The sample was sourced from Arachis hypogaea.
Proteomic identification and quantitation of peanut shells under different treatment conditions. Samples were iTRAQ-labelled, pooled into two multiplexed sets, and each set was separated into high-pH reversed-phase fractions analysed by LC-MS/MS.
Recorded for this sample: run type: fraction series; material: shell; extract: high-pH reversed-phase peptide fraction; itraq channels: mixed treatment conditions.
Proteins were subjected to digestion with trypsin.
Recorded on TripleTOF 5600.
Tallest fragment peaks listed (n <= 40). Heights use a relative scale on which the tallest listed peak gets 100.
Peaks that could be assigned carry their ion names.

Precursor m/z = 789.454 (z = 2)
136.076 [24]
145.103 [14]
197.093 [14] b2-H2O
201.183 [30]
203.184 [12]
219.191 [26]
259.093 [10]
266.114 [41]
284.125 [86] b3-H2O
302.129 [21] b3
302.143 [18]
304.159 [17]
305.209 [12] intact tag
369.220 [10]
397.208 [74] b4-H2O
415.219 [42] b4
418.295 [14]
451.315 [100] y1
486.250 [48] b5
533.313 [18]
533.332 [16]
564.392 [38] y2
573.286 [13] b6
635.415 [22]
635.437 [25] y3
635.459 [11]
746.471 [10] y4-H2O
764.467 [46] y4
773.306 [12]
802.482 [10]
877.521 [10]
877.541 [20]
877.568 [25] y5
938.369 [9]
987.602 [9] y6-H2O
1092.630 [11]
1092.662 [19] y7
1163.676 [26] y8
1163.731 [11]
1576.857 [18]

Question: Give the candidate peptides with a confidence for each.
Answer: [Acetyl]-ATSIASQLEAIK[iTRAQ8plex] (confidence 99%)

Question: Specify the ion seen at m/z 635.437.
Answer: The peak at m/z 635.437 is y3: the last 3 residues (AIK), charge 1+.

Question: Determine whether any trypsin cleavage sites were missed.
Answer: The peptide contains none.